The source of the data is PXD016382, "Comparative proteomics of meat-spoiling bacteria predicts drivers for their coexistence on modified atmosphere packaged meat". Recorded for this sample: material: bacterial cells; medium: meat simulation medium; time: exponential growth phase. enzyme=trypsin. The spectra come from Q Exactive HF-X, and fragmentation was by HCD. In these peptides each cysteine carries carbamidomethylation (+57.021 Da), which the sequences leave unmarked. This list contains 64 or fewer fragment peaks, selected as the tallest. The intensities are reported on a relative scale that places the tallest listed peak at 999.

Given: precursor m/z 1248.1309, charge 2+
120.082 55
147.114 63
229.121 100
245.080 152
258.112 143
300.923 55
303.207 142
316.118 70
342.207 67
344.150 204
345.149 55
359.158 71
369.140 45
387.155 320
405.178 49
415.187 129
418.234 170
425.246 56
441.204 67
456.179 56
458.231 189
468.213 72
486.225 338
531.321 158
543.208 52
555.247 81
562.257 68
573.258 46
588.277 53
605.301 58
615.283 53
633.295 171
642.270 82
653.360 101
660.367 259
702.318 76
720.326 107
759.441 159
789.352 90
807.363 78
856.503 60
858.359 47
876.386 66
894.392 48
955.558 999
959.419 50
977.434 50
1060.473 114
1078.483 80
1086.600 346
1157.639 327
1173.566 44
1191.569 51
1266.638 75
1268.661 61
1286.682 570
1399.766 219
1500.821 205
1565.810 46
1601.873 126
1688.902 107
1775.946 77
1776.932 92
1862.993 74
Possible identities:
#1 AADEVFSSSTTIEAMPVVEIDGVK - confident, 99%
Modifications: none; Chemical formula: C108H175N25O40S; Precursor error: +13.0 ppm; Organism: Carnobacterium maltaromaticum; Observed mass: 2494.247 Da; Order not fixed by the main ion series: A1-D3, P16-V17, G22-V23
Assignments: {"imm. F": 120.082, "y1": 147.114, "EV internal": 229.121, "DE internal": 245.080, "b3": 258.112, "y3": 303.207, "ADE internal": 316.118, "VEI internal": 342.207, "DEV internal": 344.150, "a4": 359.158, "b4": 387.155, "ADEV internal": 415.187, "y4": 418.234, "PVVE internal": 425.246, "a5": 458.231, "b5-H2O": 468.213, "b5": 486.225, "y5": 531.321, "a6": 605.301, "b6-H2O": 615.283, "b6": 633.295, "PVVEID internal": 653.360, "y6": 660.367, "b7-H2O": 702.318, "b7": 720.326, "y7": 759.441, "b8-H2O": 789.352, "b8": 807.363, "b9-H2O": 876.386, "b9": 894.392, "y9": 955.558, "b10-H2O": 977.434, "b11-H2O": 1078.483, "y10": 1086.600, "y11": 1157.639, "b12-H2O": 1191.569, "y12-H2O": 1268.661, "y12": 1286.682, "y13": 1399.766, "y14": 1500.821, "y15": 1601.873, "y16": 1688.902, "y17": 1775.946}